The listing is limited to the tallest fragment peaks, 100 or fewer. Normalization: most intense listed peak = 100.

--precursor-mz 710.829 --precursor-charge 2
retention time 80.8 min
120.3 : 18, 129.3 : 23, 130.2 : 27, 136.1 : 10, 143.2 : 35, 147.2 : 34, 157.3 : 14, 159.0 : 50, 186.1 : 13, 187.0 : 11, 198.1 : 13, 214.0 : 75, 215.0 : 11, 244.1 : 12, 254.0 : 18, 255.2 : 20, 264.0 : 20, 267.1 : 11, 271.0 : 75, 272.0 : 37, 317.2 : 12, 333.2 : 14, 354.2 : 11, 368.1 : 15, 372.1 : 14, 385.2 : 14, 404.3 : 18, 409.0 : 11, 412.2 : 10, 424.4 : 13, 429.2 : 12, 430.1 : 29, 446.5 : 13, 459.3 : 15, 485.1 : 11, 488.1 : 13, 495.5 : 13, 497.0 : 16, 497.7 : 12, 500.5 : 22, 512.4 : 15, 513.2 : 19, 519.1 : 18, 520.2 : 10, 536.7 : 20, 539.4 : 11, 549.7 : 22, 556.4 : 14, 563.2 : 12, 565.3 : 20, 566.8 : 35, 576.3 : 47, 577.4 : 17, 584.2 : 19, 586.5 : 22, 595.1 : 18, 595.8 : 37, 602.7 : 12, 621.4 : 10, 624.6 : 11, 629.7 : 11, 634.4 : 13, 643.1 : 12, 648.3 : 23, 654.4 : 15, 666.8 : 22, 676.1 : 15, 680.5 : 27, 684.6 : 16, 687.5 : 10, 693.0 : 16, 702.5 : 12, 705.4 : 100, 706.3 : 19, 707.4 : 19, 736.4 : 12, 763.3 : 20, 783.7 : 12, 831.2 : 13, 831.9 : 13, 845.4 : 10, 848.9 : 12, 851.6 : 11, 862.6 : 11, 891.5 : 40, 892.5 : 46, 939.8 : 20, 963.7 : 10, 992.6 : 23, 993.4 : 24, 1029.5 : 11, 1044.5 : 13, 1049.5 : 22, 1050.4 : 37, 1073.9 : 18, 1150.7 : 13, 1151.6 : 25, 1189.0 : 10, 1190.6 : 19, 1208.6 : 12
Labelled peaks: y1 +K = 147.2; y2 +W = 333.2; y3 +A = 404.3; y4 +D = 519.1; y5 +G = 576.3; y6 +E = 705.4; y7 +W = 891.5; y8 +T = 992.6; y9 +G = 1049.5; y10 +T = 1150.7; b2 +[Carbamyl]-GL = 214.0; b3 +G = 271.0; b4 +T = 372.1; b5 +G = 429.2; b8 +TWE = 845.4; b4-H2O = 354.2; b6-H2O = 512.4; a2 = 186.1; immonium W = 159.0; y5 13C = 577.4; y6 13C = 706.3
Candidate: [Carbamyl]-GLGTGTWEGDAWK, probability 85%
Elemental formula: C63H89N17O21
Cleavages seen: 11 of 12
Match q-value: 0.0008
Order not shown by the fragments: G1-L2

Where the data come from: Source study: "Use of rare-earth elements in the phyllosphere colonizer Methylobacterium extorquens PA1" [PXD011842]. Organism: Methylorubrum extorquens PA1. Recorded for this sample: strain: PA1; material: bacterial cells; setting: in planta (Arabidopsis thaliana phyllosphere). The protease here was trypsin. MS instrument: Orbitrap Fusion | fragmentation: HCD. MS2 resolution: low (0.5 m/z tolerance).